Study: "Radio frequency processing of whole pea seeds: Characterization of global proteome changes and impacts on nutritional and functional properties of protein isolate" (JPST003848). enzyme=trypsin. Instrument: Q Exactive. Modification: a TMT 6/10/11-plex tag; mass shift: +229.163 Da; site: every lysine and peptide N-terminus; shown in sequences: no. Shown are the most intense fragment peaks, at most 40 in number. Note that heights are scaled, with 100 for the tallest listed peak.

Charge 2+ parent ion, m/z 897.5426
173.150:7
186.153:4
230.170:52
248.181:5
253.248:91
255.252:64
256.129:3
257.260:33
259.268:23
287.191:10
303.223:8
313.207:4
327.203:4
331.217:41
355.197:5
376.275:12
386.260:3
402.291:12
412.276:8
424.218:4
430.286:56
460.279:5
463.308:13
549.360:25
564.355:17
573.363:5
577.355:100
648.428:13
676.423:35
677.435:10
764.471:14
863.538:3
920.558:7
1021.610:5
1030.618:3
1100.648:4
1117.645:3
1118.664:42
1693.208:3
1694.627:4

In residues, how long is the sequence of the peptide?
A total of 13 residues.

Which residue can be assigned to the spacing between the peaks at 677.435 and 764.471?
The gap comes to 87.036. The residue that fits is serine (S), residue mass 87.032.

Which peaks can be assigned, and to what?
376.28 -> y1 +K | 463.31 -> y2 +S | 564.36 -> y3 +T | 677.44 -> y4 +L | 764.47 -> y5 +S | 863.54 -> y6 +V | 920.56 -> y7 +G | 1021.61 -> y8 +T | 1118.66 -> y9 +P | 331.22 -> b1 +T | 430.29 -> b2 +V | 577.36 -> b3 +F | 676.42 -> b4 +V | 1030.62 -> b8 | 1117.65 -> b9 +S | 1100.65 -> y9-H2O | 412.28 -> b2-H2O | 303.22 -> a1 | 402.29 -> a2 | 549.36 -> a3 | 648.43 -> a4 | 256.13 -> internal PTG | 355.20 -> internal VPTG | 230.17 -> intact tag

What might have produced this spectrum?
TVFVPTGVSLTSK [99%]

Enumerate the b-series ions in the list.
b1, b2, b3, b4, b8 and b9.

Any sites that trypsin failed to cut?
It has none.

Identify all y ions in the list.
y1, y2, y3, y4, y5, y6, y7, y8 and y9.

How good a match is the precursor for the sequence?
The error is +0.1 ppm, given a calculated m/z of 897.5425.